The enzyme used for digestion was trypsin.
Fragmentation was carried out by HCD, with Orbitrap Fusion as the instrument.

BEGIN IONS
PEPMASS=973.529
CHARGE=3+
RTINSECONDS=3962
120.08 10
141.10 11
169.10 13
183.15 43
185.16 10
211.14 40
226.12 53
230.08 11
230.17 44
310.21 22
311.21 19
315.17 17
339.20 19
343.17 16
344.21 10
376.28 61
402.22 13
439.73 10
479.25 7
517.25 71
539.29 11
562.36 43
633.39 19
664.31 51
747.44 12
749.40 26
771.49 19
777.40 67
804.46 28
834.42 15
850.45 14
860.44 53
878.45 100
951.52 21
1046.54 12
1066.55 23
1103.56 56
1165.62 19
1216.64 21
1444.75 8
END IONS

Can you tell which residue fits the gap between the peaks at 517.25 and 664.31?
Gap 147.06: phenylalanine (F), residue mass 147.07.

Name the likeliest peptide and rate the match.
[+229.1629]-GDDFLTPAGLVEPLVVDFGNAWK[+229.1629]
Certainty: firm
Alternatives: none in contention

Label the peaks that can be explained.
120.08: F immonium, 141.10: internal PA-CO, 169.10: internal PA, 183.15: internal PL-CO, 211.14: internal PL, 226.12: internal PAG, 230.17: whole tag, 310.21: internal PLV, 339.20: internal PAGL, 376.28: y1, 402.22: b2, 517.25: b3, 562.36: y2, 633.39: y3, 664.31: b4, 747.44: y4, 749.40: a5, 777.40: b5, 804.46: y5, 850.45: a6, 860.44: b6-H2O, 878.45: b6, 951.52: y6, 1046.54: b8, 1066.55: y7, 1103.56: b9, 1165.62: y8, 1216.64: b10, 1444.75: b12

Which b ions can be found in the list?
b2, b3, b4, b5, b6, b8, b9, b10 and b12.